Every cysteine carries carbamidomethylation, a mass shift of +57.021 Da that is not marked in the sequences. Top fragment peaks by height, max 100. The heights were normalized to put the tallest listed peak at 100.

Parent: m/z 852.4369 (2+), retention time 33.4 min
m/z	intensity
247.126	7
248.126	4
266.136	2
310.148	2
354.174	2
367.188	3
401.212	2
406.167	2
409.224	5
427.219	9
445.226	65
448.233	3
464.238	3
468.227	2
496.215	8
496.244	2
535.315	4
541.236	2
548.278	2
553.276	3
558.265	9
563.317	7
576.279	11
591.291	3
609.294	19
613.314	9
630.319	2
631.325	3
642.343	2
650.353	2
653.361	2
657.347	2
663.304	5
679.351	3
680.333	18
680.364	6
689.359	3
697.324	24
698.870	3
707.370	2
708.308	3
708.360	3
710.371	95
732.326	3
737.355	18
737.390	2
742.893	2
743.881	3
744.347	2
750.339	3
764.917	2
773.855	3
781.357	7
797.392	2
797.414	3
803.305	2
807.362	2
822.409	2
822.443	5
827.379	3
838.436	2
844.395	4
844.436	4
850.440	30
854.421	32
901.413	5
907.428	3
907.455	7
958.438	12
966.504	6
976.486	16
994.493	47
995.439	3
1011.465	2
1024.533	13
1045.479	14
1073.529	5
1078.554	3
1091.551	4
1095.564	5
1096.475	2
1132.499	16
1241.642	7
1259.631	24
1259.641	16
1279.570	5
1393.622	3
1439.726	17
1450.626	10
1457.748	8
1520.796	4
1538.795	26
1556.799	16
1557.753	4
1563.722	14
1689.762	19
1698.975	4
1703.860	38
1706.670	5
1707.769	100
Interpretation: ATHDALAGIGSPPAPTVE, probability 99%
Chemical formula: C74H118N20O26
Monoisotopic mass: 1702.8526 Da
Error: +3.9 ppm
Bond coverage: 12 of 17
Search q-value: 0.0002
Precursor neutral mass: 1702.859 Da
Specificity: one end was not made by the enzyme
Labelled peaks: y2 247.126, y4 445.226, y6 613.314, y7 710.371, y8 797.414, y9 854.421, y11 1024.533, y12 1095.564, b3 310.148, b5 496.215, b6 609.294, b7 680.333, b8 737.355, b9 850.440, b10 907.455, b11 994.493, b12 1091.551, b14 1259.641, b14 2+ 630.319, b16 1457.748, b17 1556.799, y4-H2O 427.219, b6-H2O 591.291, b11-H2O 976.486, b12-H2O 1073.529, b14-H2O 1241.642, b16-H2O 1439.726, b17-H2O 1538.795, a9 822.443, a11 966.504, prec 1703.860, int. PPAPTV 563.317

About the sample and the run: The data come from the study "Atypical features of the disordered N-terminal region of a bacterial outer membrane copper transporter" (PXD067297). Taxon: Caulobacter vibrioides NA1000. The sample: strain: NA1000; medium: PYE. The protein sample was treated with trypsin for digestion. Instrument used: timsTOF Pro.